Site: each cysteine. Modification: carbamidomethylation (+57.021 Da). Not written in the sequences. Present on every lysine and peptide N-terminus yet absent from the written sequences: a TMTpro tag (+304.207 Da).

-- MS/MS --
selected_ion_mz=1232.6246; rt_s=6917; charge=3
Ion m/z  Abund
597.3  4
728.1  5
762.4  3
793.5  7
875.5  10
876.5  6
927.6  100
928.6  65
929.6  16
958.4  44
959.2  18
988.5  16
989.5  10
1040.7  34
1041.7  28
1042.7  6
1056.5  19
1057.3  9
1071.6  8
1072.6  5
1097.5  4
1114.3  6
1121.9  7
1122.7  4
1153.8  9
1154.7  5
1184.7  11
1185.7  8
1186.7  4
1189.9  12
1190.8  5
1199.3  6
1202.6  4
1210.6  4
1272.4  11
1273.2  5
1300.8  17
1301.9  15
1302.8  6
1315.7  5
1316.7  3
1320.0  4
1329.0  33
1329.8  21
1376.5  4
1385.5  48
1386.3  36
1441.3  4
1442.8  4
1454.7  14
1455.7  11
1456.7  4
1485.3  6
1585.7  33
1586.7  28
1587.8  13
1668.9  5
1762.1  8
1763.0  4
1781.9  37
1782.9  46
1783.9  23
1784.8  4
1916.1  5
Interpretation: QMSTSEELDEMPVPDSESVFIIPGSVLLWR (confidence 0.90)
Mods: only the fixed ones; Precursor error: +2.3 ppm; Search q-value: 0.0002; From protein: Oxysterol-binding protein-related protein 1 (OSBPL1A, Q9BXW6); Precursor neutral mass: 3694.852 Da
Assignments:
m/z 927.6: y8
m/z 1040.7: y9
m/z 1153.8: y10
m/z 1300.8: y11
m/z 958.4: y17^2
m/z 1056.5: y19^2
m/z 1121.9: y20^2
m/z 1097.5: b7
m/z 1210.6: b8
m/z 1454.7: b10
m/z 1585.7: b11
m/z 1781.9: b13
m/z 1272.4: b20^2
m/z 1329.0: b21^2
m/z 1385.5: b22^2
m/z 988.5: b15-H2O^2
m/z 1189.9: b19-H2O^2
m/z 928.6: y8 13C
m/z 1041.7: y9 13C
m/z 1154.7: y10 13C
m/z 1301.9: y11 13C
m/z 1455.7: b10 13C
m/z 1586.7: b11 13C
m/z 1782.9: b13 13C

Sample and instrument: Species sampled: Homo sapiens. Sample details: material: retina (macular punch inferior to fovea); mixed in multiplex: post-mortem interval 12 h and 18 h, 7 donors; fraction: high pH fraction 29% acetonitrile. Proteins were digested with trypsin. Instrument: Orbitrap Eclipse; fragmentation: CID. Low-resolution MS/MS; allow 0.5 m/z on fragment masses.